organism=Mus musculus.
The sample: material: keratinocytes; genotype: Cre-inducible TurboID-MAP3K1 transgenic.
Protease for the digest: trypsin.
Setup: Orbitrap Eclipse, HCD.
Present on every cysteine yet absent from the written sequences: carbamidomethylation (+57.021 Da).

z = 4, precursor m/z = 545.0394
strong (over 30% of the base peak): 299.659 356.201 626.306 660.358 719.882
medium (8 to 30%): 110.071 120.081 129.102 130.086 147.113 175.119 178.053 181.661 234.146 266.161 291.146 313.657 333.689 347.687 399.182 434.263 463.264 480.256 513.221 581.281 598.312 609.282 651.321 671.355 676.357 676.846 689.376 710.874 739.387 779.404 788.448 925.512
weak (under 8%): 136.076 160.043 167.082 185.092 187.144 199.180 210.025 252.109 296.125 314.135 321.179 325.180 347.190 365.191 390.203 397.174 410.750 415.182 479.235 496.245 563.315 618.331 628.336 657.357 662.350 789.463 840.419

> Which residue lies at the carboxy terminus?
It is lysine (K).

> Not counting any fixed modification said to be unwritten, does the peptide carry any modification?
Negative.

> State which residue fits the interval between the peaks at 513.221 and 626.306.
The separation is 113.085, consistent with leucine or isoleucine (L/I) at residue mass 113.084.

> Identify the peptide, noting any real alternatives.
FNHNLLPSETVHKPELSSK
Confidence in the match: very strong, 99%

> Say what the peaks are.
147.113: y1
234.146: y2
321.179: y3
434.263: y4
660.358: y6
788.448: y7
925.512: y8
463.264: y8++
563.315: y10++
671.355: y12++
719.882: y13++
480.256: y13+++
399.182: b3
513.221: b4
626.306: b5
313.657: b5++
739.387: b6
129.102: y1-H2O
130.086: y1-NH3
662.350: y12-H2O++
710.874: y13-H2O++
609.282: b5-NH3
598.312: a5
167.082: internal PS-H2O
185.092: internal PS
252.109: internal NH
266.161: internal HK
296.125: internal PSE-H2O
314.135: internal PSE
365.191: internal HNL
415.182: internal PSET
479.235: internal NHNL
110.071: H immonium
120.081: F immonium

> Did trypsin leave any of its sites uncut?
No, none.

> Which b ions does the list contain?
b3, b4, b5 and b6.

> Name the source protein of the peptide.
Tight junction protein 1 (Tjp1, P39447), residues 1545 to 1563.